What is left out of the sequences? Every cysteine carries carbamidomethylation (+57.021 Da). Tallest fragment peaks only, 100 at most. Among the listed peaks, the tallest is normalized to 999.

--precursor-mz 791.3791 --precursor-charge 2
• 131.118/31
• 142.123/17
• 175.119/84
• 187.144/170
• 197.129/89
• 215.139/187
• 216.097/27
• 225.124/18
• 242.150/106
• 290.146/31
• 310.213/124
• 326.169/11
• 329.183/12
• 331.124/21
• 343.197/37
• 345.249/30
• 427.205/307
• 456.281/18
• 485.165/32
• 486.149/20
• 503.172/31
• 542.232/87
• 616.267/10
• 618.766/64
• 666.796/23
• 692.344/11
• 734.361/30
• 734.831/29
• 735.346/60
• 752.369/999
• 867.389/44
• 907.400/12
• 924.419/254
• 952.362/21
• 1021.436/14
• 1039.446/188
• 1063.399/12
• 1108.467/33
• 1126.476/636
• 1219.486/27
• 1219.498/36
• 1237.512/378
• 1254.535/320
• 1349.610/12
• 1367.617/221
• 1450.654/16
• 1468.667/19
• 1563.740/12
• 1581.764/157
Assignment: ITIQSDGDPIDHDR
Chance of being right: 99%
Modifications: none
Calculated monoisotopic mass: 1580.7431 Da
Explained intensity: 90%
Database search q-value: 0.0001
Neutral mass: 1580.744 Da
Assigned peaks: y1 (175.119), y2 (290.146), y3 (427.205), y4 (542.232), y6 (752.369), y7 (867.389), y8 (924.419), y9 (1039.446), y10 (1126.476), y11 (1254.535), y12 (1367.617), y13 (1468.667), y13^2 (734.831), b2 (215.139), b4 (456.281), y6-H2O (734.361), y6-NH3 (735.346), y9-H2O (1021.436), y10-H2O (1108.467), y11-NH3 (1237.512), y11-H2O^2 (618.766), y12-H2O (1349.610), y13-H2O (1450.654), b2-H2O (197.129), b3-H2O (310.213), a2 (187.144), internal QS (216.097), internal IQ (242.150), internal DPI (326.169), internal IQS (329.183), internal QSD (331.124), internal TIQ (343.197)

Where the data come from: Organisms in this study: Spodoptera frugiperda and Trichoplusia ni. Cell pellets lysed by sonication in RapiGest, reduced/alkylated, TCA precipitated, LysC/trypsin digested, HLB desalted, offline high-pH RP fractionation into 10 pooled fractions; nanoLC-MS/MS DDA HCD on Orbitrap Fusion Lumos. Digested with trypsin. The software merged each recognised isotope cluster into one peak at charge 1.